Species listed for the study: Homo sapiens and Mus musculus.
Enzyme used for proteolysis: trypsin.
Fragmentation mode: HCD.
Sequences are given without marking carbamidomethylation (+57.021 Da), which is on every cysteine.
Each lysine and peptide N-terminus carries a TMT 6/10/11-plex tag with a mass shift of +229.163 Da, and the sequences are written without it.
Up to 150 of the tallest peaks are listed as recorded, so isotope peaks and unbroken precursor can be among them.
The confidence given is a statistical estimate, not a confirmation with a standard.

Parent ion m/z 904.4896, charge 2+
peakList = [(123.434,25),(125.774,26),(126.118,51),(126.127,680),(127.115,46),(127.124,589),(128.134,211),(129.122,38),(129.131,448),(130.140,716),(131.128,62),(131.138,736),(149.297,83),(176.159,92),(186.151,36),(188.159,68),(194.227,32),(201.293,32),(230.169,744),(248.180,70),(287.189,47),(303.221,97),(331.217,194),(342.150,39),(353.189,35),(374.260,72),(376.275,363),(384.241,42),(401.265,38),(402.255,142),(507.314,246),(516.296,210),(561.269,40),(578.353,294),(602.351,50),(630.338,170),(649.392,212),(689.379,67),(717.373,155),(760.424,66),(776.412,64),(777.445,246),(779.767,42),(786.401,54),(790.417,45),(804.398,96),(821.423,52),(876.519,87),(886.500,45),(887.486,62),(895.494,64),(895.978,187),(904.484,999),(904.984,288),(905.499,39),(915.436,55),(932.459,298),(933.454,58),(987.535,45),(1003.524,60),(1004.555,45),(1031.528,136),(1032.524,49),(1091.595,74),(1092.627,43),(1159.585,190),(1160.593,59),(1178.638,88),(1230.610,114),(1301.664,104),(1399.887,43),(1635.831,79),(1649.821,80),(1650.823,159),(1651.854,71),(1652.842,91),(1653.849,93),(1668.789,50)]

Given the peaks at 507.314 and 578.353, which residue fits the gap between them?
The gap is 71.039, which matches alanine (A), residue mass 71.037.

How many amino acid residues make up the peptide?
A total of 13 residues.

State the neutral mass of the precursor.
The neutral mass is 1806.965 Da, from (m/z − 1.00728) × 2.

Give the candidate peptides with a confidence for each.
TANNSSQVQAAMK
Match probability: 0.99

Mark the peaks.
126.12 tag reporter | 126.13 tag reporter | 127.12 tag reporter | 128.13 tag reporter | 129.13 tag reporter | 130.14 tag reporter | 131.14 tag reporter | 230.17 intact tag | 303.22 a1+ | 331.22 b1+ | 374.26 a2+ | 376.28 y1+ | 384.24 b2-H2O+ | 402.26 b2+ | 507.31 y2+ | 516.30 b3+ | 578.35 y3+ | 630.34 b4+ | 649.39 y4+ | 689.38 a5+ | 717.37 b5+ | 760.42 y5-NH3+ | 776.41 a6+ | 777.45 y5+ | 786.40 b6-H2O+ | 804.40 b6+ | 876.52 y6+ | 895.49 parent-H2O++ | 895.98 parent-NH3++ | 904.48 parent++ | 904.98 parent++ isotope | 915.44 b7-NH3+ | 932.46 b7+ | 933.45 b7+ isotope | 987.54 y7-NH3+ | 1031.53 b8+ | 1032.52 b8+ isotope | 1091.60 y8+ | 1159.59 b9+ | 1160.59 b9+ isotope | 1178.64 y9+ | 1230.61 b10+ | 1301.66 b11+